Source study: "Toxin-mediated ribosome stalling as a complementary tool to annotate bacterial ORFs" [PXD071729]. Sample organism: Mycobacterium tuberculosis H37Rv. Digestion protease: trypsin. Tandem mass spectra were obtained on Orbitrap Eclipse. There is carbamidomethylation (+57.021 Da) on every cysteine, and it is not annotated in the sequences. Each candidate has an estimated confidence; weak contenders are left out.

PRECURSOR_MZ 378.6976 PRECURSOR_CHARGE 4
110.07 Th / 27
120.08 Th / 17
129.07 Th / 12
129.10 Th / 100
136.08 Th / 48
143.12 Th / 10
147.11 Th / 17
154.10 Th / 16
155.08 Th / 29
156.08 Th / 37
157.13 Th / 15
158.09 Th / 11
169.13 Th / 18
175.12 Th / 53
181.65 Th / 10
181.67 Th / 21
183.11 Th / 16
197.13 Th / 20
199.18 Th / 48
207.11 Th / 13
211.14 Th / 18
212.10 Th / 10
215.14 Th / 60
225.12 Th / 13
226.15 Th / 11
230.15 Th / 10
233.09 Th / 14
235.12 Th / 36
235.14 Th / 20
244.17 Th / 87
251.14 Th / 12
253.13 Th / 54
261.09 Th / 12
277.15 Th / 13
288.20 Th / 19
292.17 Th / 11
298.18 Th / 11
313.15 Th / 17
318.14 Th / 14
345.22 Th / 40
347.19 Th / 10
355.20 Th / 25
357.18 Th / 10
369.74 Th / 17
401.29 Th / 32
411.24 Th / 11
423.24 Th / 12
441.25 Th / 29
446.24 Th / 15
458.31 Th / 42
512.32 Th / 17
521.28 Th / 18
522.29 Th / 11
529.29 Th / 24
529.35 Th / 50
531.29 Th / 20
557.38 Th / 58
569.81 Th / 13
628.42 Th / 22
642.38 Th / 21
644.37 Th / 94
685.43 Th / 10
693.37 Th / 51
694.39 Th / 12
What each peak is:
* 156.08 = y(1)
* 253.13 = y(2)
* 693.37 = y(6)
* 347.19 = y(6)++
* 411.24 = y(7)++
* 521.28 = y(9)++
* 569.81 = y(10)++
* 261.09 = b(2)
* 235.12 = y(2)-H2O
* 233.09 = a(2)
* 110.07 = immonium H
* 136.08 = immonium Y
Candidates:
1. MELPGYKPNTKPH (confidence 0.99)
PTMs: none | Precursor error: +0.7 ppm | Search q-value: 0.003 | Species: Mycobacterium tuberculosis | Precursor neutral mass: 1510.761 Da